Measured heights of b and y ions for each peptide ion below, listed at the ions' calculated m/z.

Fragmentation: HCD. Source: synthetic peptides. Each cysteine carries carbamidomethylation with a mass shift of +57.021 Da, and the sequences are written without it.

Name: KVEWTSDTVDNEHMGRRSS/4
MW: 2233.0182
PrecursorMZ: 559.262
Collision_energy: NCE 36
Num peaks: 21
106.05 48 y1
169.10 9 y4+++
193.08 6 y2
228.17 7 b2
349.18 7 y3
357.21 15 b3
415.71 26 y7++
474.23 2 b8++
480.23 11 y8++
537.25 91 y9++
577.25 4 b15+++
594.76 100 y10++
644.30 39 y11++
693.35 2 y6
694.82 31 y12++
731.37 4 b6
752.33 20 y13++
795.85 13 y14++
830.40 2 y7
846.40 11 b7
947.45 4 b8

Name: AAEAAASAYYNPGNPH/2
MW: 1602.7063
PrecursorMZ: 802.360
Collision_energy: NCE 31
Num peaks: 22
143.08 23 b2
156.08 51 y1
253.13 63 y2
272.12 48 b3
343.16 39 b4
367.17 7 y3
414.20 30 b5
424.19 7 y4
485.24 11 b6
521.25 100 y5
572.27 6 b7
635.29 24 y6
643.30 5 b8
798.35 18 y7
806.37 4 b9
961.42 22 y8
1032.45 15 y9
1119.49 25 y10
1190.52 18 y11
1261.56 8 y12
1332.60 3 y13
1448.64 12 b15

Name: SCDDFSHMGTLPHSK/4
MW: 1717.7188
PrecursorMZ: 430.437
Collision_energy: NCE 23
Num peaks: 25
147.11 18 y1
234.14 10 y2
234.63 32 y4++
248.07 56 b2
336.51 8 y9+++
363.10 4 b3
370.21 3 y7++
371.20 15 y3
414.54 23 y11+++
425.15 4 b7++
435.73 5 y8++
452.88 28 y12+++
468.26 82 y4
491.23 100 y13+++
504.26 16 y9++
544.57 60 y14+++
547.77 44 y10++
569.70 16 b10++
581.34 4 y5
621.31 95 y11++
678.82 23 y12++
682.39 4 y6
736.34 4 y13++
739.41 16 y7
870.45 9 y8

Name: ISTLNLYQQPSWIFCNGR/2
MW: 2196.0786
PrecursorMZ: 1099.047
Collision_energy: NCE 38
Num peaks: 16
175.12 24 y1
201.12 3 b2
232.14 5 y2
302.17 6 b3
346.18 11 y3
506.21 14 y4
529.30 15 b5
642.38 3 b6
653.28 30 y5
766.37 16 y6
952.45 9 y7
1039.48 10 y8
1136.53 100 y9
1264.59 25 y10
1392.65 21 y11
1555.71 17 y12

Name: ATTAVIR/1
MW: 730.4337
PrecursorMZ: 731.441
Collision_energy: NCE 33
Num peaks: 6
173.09 14 b2
175.12 100 y1
274.14 8 b3
288.20 12 y2
345.18 77 b4
444.25 63 b5

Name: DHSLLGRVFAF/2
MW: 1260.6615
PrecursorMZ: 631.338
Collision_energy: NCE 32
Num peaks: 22
166.09 13 y1
237.12 7 y2
253.09 100 b2
340.13 25 b3
384.19 1 y3
390.21 6 b7++
439.75 10 b8++
453.21 9 b4
513.28 13 b9++
548.80 14 b10++
566.29 6 b5
573.82 10 y10++
623.31 1 b6
639.36 2 y5
696.38 28 y6
779.42 2 b7
809.47 30 y7
878.48 3 b8
922.55 28 y8
1009.58 64 y9
1025.55 3 b9
1096.59 2 b10

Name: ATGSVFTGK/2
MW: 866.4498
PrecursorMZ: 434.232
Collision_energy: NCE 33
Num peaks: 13
147.11 16 y1
173.09 37 b2
204.13 40 y2
305.18 76 y3
317.15 1 b4
348.19 2 y7++
398.71 1 y8++
452.25 81 y4
551.32 23 y5
638.35 31 y6
695.37 100 y7
721.35 2 b8
796.42 14 y8